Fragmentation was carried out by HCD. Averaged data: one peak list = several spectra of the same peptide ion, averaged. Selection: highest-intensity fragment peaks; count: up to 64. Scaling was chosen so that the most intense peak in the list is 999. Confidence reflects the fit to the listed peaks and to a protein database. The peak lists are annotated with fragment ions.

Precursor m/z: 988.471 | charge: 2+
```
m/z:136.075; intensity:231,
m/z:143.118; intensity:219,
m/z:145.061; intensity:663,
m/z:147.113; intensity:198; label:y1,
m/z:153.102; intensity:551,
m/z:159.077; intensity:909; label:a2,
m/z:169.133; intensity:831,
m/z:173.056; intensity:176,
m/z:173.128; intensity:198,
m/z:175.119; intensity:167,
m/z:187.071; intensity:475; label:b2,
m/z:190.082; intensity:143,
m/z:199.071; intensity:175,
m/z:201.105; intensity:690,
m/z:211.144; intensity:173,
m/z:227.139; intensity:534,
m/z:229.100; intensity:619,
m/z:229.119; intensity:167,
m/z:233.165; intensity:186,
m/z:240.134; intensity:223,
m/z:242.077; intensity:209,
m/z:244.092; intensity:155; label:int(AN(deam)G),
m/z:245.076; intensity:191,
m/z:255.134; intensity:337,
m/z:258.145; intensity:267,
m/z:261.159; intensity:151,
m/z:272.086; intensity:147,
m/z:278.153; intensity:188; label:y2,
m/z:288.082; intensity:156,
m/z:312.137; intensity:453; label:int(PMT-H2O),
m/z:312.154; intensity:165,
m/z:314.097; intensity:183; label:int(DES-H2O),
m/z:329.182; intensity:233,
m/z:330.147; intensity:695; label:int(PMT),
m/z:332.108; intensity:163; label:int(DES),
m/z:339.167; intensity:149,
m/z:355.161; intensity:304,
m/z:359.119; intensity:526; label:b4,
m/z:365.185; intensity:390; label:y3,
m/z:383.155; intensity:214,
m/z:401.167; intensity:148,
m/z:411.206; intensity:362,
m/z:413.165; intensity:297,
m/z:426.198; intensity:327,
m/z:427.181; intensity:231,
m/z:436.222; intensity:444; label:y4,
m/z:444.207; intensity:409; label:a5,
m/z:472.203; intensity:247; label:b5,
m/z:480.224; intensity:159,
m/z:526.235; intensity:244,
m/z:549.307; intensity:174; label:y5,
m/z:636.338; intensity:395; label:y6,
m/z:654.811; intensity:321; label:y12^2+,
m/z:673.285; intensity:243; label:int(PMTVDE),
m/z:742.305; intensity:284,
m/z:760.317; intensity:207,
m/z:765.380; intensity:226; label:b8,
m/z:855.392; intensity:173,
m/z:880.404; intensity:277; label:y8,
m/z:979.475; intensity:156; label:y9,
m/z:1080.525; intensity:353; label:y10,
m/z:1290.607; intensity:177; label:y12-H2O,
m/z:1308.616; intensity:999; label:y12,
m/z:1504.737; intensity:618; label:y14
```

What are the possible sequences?
DAN(deam)GIPVPMTVDESIASMK 0.99

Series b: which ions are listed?
b2, b4, b5 and b8.

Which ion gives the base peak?
For m/z 1308.616, the assignment is y12: the last 12 residues (PMTVDESIASMK), charge 1+.

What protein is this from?
Formate hydrogenlyase subunit 7 (hycG, P16433), residues 9 to 27.